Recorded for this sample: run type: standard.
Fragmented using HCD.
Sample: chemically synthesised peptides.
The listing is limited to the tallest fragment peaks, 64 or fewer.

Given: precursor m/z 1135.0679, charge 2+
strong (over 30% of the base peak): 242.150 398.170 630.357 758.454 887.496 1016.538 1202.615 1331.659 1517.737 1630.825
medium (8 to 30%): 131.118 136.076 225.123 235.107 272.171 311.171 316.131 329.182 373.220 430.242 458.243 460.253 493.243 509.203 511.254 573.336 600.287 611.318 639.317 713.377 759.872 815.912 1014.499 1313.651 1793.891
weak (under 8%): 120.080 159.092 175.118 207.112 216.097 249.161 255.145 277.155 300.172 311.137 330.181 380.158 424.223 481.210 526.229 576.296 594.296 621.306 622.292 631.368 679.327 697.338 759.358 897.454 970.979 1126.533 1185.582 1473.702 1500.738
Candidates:
1) LQSFYLWEWEEKGISTPR (confidence 0.99)
Modified residues: none
Chemical formula: C107H153N25O30
Theoretical neutral mass: 2268.1215 Da
Matched intensity: 87%
Peak annotations:
m/z 175.118: y1
m/z 272.171: y2
m/z 373.220: y3
m/z 460.253: y4
m/z 573.336: y5
m/z 630.357: y6
m/z 758.454: y7
m/z 887.496: y8
m/z 1016.538: y9
m/z 1202.615: y10
m/z 1331.659: y11
m/z 1517.737: y12
m/z 1630.825: y13
m/z 815.912: y13++
m/z 1793.891: y14
m/z 897.454: y14++
m/z 970.979: y15++
m/z 1014.499: y16++
m/z 242.150: b2
m/z 329.182: b3
m/z 639.317: b5
m/z 255.145: y2-NH3
m/z 1185.582: y10-NH3
m/z 1313.651: y11-H2O
m/z 225.123: b2-NH3
m/z 311.171: b3-H2O
m/z 458.243: b4-H2O
m/z 621.306: b5-H2O
m/z 622.292: b5-NH3
m/z 611.318: a5
m/z 207.112: internal SF-CO
m/z 216.097: internal QS
m/z 235.107: internal SF
m/z 249.161: internal YL-CO
m/z 277.155: internal YL
m/z 300.172: internal LW
m/z 311.137: internal FY
m/z 316.131: internal WE
m/z 380.158: internal SFY-H2O
m/z 398.170: internal SFY
m/z 424.223: internal FYL
m/z 511.254: internal SFYL
m/z 526.229: internal QSFY
m/z 120.080: immonium F
m/z 136.076: immonium Y
m/z 159.092: immonium W